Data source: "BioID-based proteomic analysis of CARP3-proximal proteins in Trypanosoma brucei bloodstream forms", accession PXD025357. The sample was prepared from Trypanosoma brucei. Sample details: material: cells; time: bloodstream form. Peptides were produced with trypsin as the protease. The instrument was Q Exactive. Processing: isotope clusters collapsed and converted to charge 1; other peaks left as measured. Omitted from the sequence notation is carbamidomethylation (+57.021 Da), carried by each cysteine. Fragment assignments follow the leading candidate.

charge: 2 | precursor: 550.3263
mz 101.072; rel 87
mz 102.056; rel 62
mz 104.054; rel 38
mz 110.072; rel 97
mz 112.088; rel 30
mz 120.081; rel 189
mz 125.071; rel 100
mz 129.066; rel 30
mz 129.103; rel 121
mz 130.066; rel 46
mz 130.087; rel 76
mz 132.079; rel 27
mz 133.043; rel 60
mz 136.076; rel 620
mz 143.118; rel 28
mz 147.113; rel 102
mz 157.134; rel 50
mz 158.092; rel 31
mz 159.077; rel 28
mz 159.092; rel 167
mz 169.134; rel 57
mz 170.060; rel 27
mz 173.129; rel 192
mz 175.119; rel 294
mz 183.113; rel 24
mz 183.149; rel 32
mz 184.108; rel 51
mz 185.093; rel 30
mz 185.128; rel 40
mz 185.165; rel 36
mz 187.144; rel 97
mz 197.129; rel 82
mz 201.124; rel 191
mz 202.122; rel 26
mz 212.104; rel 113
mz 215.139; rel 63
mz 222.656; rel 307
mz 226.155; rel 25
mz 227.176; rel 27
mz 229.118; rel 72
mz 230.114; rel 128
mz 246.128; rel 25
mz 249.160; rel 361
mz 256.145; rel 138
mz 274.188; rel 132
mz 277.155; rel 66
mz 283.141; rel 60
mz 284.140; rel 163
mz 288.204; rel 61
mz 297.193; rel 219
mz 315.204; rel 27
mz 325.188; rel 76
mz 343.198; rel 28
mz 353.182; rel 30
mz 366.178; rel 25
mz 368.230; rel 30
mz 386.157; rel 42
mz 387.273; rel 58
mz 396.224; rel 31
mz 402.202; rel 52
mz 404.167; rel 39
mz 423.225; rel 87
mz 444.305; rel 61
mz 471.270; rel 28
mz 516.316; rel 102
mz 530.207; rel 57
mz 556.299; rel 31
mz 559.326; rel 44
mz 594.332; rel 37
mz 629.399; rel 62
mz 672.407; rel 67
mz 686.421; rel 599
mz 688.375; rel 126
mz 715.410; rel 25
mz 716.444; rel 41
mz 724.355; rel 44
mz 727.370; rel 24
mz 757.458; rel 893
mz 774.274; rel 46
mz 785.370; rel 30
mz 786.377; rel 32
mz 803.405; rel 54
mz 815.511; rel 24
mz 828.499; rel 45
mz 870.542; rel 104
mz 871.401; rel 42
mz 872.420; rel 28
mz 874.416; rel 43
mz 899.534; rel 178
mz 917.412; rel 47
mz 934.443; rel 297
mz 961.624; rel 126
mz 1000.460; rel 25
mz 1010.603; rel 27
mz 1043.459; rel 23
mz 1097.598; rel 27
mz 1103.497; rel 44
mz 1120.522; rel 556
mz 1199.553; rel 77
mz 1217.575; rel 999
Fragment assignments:
112.088,immonium R-NH3
158.092,y1-NH3
173.129,a2
175.119,y1
183.113,b2-H2O
201.124,b2
274.188,y2
559.326,y5
672.407,y6
828.499,y8
899.534,y9
Potential peptides:
1) TVAGVILGDVR [0.90]
Modifications: none
Chemical formula: C48H86N14O15
Calculated monoisotopic mass: 1098.6397 Da
Mass error: -1.5 ppm
From protein: Peroxin/Ferlin domain-containing protein (Tb08.26E13.190, Q57X24)
Protein positions: 235-245
Organism: Trypanosoma brucei
Precursor neutral mass: 1098.638 Da
Stretches of unproven order: T1-V2, G4-V5, L7-D9